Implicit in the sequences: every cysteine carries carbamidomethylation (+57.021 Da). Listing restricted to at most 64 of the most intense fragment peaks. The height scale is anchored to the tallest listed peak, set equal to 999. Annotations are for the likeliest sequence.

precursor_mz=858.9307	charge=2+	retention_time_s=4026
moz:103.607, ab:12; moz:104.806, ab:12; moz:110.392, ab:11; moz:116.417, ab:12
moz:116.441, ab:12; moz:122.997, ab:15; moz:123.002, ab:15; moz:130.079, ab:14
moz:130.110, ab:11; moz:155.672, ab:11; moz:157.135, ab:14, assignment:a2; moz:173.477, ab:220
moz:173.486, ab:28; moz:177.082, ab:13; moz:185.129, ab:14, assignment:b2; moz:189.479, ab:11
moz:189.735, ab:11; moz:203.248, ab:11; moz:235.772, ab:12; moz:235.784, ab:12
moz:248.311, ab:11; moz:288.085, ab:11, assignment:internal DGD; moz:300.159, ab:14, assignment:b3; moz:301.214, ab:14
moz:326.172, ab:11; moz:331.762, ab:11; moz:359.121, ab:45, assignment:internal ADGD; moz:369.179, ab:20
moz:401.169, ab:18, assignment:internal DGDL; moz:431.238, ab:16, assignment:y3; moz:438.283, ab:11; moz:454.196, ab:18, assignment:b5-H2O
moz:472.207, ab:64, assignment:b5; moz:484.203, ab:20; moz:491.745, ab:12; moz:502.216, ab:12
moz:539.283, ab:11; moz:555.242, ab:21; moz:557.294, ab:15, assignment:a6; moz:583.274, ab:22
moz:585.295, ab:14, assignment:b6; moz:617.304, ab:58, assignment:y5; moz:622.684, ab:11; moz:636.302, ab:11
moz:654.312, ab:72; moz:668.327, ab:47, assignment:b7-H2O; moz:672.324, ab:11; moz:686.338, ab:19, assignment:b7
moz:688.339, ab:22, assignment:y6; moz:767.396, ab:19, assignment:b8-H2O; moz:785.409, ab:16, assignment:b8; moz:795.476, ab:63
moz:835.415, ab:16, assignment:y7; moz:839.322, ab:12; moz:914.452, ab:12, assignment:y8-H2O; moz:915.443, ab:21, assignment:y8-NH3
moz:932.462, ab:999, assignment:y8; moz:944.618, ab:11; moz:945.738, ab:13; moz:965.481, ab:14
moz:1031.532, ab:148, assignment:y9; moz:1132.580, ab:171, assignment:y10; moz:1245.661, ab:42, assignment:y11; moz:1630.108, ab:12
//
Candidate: IADGDLTVPFAGEQQR
Assignment confidence: firm
Could also be: -
Chemical formula: C74H117N21O26 | Theoretical neutral mass: 1715.8479 Da | Intensity explained: 68% | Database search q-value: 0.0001 | Precursor neutral mass: 1715.847 Da | Residues the ladder does not order: I1-A2, G4-D5, G12-E13, Q14-R16

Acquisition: The sample comes from Nitratidesulfovibrio vulgaris str. Hildenborough. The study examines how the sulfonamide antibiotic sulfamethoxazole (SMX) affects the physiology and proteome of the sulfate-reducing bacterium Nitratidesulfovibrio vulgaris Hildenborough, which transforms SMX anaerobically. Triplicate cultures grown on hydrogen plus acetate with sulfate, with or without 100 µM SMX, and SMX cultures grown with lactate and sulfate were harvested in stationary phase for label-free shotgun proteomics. Cell pellets freeze-thaw lysed, deoxycholate, DTT/IAA, in-solution trypsin digestion, BSA spike, C18 ziptip desalting; nanoLC C18 120-min gradient, Orbitrap Fusion positive mode, CID MS2 in ion trap, label-free. The sample: strain: Hildenborough DSM 644; material: whole cell pellet; treatment: no sulfamethoxazole; dose: 0 µM; medium: hydrogen, acetate, sulfate; time: day 31, late stationary phase; extract: tryptic digest of crude extract. Proteins were cut into peptides with trypsin. Instrument: Orbitrap Fusion, HCD.